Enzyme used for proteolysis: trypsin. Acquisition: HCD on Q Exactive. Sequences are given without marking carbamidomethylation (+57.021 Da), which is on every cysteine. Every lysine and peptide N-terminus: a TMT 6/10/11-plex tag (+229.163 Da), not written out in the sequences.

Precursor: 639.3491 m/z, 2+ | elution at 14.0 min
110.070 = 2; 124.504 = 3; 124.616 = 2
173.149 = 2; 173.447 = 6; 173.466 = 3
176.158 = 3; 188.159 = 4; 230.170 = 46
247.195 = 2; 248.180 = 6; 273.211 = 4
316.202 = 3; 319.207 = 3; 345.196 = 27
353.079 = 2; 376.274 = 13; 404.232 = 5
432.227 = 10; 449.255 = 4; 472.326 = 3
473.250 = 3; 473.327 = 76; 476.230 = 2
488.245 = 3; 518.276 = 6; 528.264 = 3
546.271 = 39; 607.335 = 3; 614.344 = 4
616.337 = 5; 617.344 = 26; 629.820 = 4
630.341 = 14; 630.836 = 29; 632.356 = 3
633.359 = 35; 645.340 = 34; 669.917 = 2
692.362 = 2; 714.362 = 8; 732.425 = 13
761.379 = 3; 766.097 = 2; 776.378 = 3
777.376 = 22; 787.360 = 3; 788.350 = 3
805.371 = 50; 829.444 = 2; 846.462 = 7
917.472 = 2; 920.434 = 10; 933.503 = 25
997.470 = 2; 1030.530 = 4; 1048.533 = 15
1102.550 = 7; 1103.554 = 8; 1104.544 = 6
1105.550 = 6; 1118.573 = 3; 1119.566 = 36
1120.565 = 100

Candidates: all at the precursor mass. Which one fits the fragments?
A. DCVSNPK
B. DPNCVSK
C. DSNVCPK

Choice C (DSNVCPK). Matched b and y ions: 5 for A, 3 for B and 11 for C.

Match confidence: 99%
Peak assignments:
- intact tag, 230.170
- b1+, 345.196
- y1+, 376.274
- a2+, 404.232
- b2+, 432.227
- y2+, 473.327
- a3+, 518.276
- b3-H2O+, 528.264
- b3+, 546.271
- y3-NH3+, 616.337
- a4+, 617.344
- precursor-H2O++, 630.341
- precursor-NH3++, 630.836
- y3+, 633.359
- b4+, 645.340
- y4+, 732.425
- a5+, 777.376
- b5-H2O+, 787.360
- b5-NH3+, 788.350
- b5+, 805.371
- y5-NH3+, 829.444
- y5+, 846.462
- y6+, 933.503